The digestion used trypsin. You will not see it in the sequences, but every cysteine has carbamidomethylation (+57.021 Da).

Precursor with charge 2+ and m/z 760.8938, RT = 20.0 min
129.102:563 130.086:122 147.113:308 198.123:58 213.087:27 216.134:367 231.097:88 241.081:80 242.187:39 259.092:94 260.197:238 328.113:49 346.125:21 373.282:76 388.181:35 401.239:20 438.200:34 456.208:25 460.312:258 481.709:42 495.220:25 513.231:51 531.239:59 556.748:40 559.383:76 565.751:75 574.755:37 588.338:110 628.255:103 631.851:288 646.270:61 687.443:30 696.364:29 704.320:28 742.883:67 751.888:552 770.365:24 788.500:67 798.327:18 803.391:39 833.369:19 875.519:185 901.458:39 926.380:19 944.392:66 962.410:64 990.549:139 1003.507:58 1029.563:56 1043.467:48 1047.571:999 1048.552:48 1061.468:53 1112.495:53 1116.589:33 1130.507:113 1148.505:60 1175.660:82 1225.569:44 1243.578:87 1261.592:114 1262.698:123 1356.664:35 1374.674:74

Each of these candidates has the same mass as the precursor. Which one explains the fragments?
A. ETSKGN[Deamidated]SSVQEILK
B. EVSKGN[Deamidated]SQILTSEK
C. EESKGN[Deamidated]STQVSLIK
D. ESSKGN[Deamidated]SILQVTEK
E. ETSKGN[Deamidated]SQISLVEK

Which one? C, EESKGN[Deamidated]STQVSLIK.

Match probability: 99%
Fragment assignments:
  129.102 y1-H2O
  130.086 y1-NH3
  147.113 y1
  198.123 internal SK-H2O
  216.134 internal SK
  231.097 a2
  241.081 b2-H2O
  242.187 y2-H2O
  259.092 b2
  260.197 y2
  328.113 b3-H2O
  346.125 b3
  373.282 y3
  388.181 internal SKGN[Deamidated]
  456.208 b4-H2O
  460.312 y4
  481.709 b9^2
  513.231 b5-H2O
  531.239 b5
  559.383 y5
  565.751 b11-H2O^2
  574.755 b11^2
  588.338 y11^2
  628.255 b6-H2O
  631.851 y12^2
  646.270 b6
  687.443 y6
  696.364 y13^2
  751.888 precursor-H2O^2
  788.500 y7
  875.519 y8
  944.392 b9-H2O
  962.410 b9
  990.549 y9
  1029.563 y10-H2O
  1043.467 b10-H2O
  1047.571 y10
  1061.468 b10
  1130.507 b11-H2O
  1148.505 b11
  1175.660 y11
  1243.578 b12-H2O
  1261.592 b12
  1262.698 y12
  1356.664 b13-H2O
  1374.674 b13